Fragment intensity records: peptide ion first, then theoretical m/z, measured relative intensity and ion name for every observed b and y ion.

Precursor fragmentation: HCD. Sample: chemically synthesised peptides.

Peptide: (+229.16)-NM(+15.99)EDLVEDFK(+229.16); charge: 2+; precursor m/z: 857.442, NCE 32
1370.671, 1.0 [y9]
1338.609, 2.0 [b9]
1223.636, 8.0 [y8]
1191.540, 17.0 [b8]
1094.593, 12.0 [y7]
1076.513, 6.0 [b7]
979.566, 32.0 [y6]
947.471, 6.0 [b6]
866.482, 15.0 [y5]
767.414, 25.0 [y4]
735.318, 19.0 [b4]
638.371, 20.0 [y3]
523.344, 100.0 [y2]
491.249, 3.0 [b2]
376.276, 21.0 [y1]
344.213, 22.0 [b1]

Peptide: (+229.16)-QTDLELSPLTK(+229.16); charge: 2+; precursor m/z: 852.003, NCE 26
1345.778, 32.0 [y10]
1327.731, 10.0 [b10]
1244.730, 11.0 [y9]
1226.683, 12.0 [b9]
1129.703, 52.0 [y8]
1016.546, 68.0 [b7]
929.514, 48.0 [b6]
887.576, 38.0 [y6]
816.430, 56.0 [b5]
774.492, 56.0 [y5]
687.460, 84.0 [y4]
590.407, 3.0 [y3]
574.303, 100.0 [b3]
477.323, 31.0 [y2]
459.276, 12.0 [b2]
376.276, 42.0 [y1]
358.229, 45.0 [b1]

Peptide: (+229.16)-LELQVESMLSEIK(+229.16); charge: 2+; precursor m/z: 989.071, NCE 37
1634.887, 4.0 [y12]
1601.866, 7.0 [b12]
1505.845, 8.0 [y11]
1488.782, 9.0 [b11]
1392.761, 6.0 [y10]
1359.739, 7.0 [b10]
1272.707, 8.0 [b9]
1264.702, 15.0 [y9]
1165.634, 22.0 [y8]
1159.623, 9.0 [b8]
1036.591, 14.0 [y7]
1028.583, 17.0 [b7]
949.559, 5.0 [y6]
941.551, 16.0 [b6]
818.518, 16.0 [y5]
812.508, 22.0 [b5]
713.440, 49.0 [b4]
705.434, 24.0 [y4]
618.402, 13.0 [y3]
585.381, 24.0 [b3]
489.360, 32.0 [y2]
472.297, 50.0 [b2]
376.276, 100.0 [y1]
343.254, 30.0 [b1]

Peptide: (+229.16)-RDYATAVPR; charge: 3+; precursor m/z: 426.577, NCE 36
1006.552, 3.0 [b7]
907.484, 26.0 [b6]
892.452, 9.0 [y8]
836.446, 9.0 [b5]
777.425, 31.0 [y7]
735.399, 4.0 [b4]
664.362, 4.0 [b3]
614.362, 24.0 [y6]
543.325, 69.0 [y5]
503.780, 27.0 [b7(2+)]
501.298, 4.0 [b2]
454.245, 72.0 [b6(2+)]
442.277, 68.0 [y4]
418.727, 38.0 [b5(2+)]
386.271, 3.0 [b1]
371.240, 31.0 [y3]
368.203, 10.0 [b4(2+)]
332.684, 12.0 [b3(2+)]
272.172, 64.0 [y2]
251.153, 100.0 [b2(2+)]
193.639, 19.0 [b1(2+)]
186.124, 1.0 [y3(2+)]
175.119, 57.0 [y1]
136.589, 2.0 [y2(2+)]